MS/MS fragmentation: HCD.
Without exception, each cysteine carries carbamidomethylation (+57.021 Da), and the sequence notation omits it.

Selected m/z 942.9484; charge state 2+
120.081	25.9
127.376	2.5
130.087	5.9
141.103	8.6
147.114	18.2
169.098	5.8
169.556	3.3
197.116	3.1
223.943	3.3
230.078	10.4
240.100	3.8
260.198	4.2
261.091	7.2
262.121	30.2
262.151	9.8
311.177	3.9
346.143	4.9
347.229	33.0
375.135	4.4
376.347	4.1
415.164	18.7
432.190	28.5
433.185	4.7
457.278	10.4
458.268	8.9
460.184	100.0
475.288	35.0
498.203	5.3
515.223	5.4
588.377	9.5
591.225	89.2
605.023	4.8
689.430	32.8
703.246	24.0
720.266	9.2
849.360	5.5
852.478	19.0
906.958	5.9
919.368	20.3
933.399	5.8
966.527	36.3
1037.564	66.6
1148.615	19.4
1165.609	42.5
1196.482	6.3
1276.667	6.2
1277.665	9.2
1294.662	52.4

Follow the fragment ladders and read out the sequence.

Precursor m/z = 942.9484, charge = 2+, neutral mass = 1883.882 Da.

Reading the y ions from the C-terminus, with water plus a proton (19.018) as the start:
y1 147.114: +128.096 = K
y2 260.198: +113.084 = L/I
y3 347.229: +87.031 = S
y4 475.288: +128.059 = Q
y5 588.377: +113.089 = L/I
y6 689.430: +101.053 = T
y7 852.478: +163.048 = Y
y8 966.527: +114.049 = N
y9 1037.564: +71.037 = A
y10 1165.609: +128.045 = Q
y11 1294.662: +129.053 = E
Remaining mass between the last y ion and MH+: 590.23 = unidentified residues

b ladder, read from the N-terminal end, beginning with a proton (1.007):
b ion 346.143: +345.136 = unidentified residues
b ion 460.184: +114.041 = N
b ion 591.225: +131.041 = M
b ion 720.266: +129.041 = E
b ion 919.368: +199.102 = a gap that may be A + Q (this step gives no order)
b ion 1196.482: +277.114 = a gap that may be N + Y (this step gives no order)

Reading, N- to C-terminus: [345.136]NMEQANYTLQSLK (unresolved stretches are given as masses). Leu and Ile weigh the same, so both are written L.

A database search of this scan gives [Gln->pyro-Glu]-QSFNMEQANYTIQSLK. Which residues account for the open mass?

[Gln->pyro-Glu]-QSF weighs 345.132, for the gap of 345.136.
Total: 1883.872 Da calculated, 1883.882 Da from the precursor.

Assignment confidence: 99%
Matched peaks: {"120.081": "immonium F", "130.087": "y1-NH3", "147.114": "y1", "260.198": "y2", "261.091": "internal-ME", "262.121": "internal-FN", "346.143": "b3", "347.229": "y3", "375.135": "internal-NME", "432.190": "a4", "457.278": "y4-H2O", "458.268": "y4-NH3", "460.184": "b4", "475.288": "y4", "588.377": "y5", "591.225": "b5", "689.430": "y6", "703.246": "b6-NH3", "720.266": "b6", "852.478": "y7", "919.368": "b8", "966.527": "y8", "1037.564": "y9", "1148.615": "y10-NH3", "1165.609": "y10", "1196.482": "b10", "1276.667": "y11-H2O", "1277.665": "y11-H2O 13C", "1294.662": "y11"}